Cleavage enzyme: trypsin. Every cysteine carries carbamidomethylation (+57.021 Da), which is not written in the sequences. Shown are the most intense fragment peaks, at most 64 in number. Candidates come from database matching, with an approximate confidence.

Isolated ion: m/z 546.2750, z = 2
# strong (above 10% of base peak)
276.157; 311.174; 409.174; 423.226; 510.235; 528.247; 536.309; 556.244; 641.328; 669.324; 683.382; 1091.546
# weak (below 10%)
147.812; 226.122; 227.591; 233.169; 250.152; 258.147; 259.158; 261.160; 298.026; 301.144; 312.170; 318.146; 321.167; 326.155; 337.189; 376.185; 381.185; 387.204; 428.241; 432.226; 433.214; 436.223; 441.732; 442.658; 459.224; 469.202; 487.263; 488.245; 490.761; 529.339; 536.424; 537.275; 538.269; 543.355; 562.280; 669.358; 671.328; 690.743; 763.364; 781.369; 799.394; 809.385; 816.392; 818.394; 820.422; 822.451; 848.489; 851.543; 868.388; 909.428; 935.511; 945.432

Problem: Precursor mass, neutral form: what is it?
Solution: M = (m/z − 1.00728) × 2 = 1090.535 Da.

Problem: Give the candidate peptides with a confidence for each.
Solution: SPEQNLFEK
Match confidence: 85%
Competing matches: other, probability 15%

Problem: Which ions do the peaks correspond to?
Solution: 276.16 is y2; 423.23 is y3; 536.31 is y4; 556.24 is b5; 669.32 is b6; 816.39 is b7; 945.43 is b8; 258.15 is y2-H2O; 528.25 is a5; 641.33 is a6; 537.28 is parent-H2O²⁺; 1091.55 is parent

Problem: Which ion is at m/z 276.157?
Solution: The m/z 276.157 peak is y2, meaning the last 2 residues (EK), charge 1+.

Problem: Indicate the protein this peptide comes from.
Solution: Pannexin-2 (PANX2, Q96RD6), residues 204 to 212.

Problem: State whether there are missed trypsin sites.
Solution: No.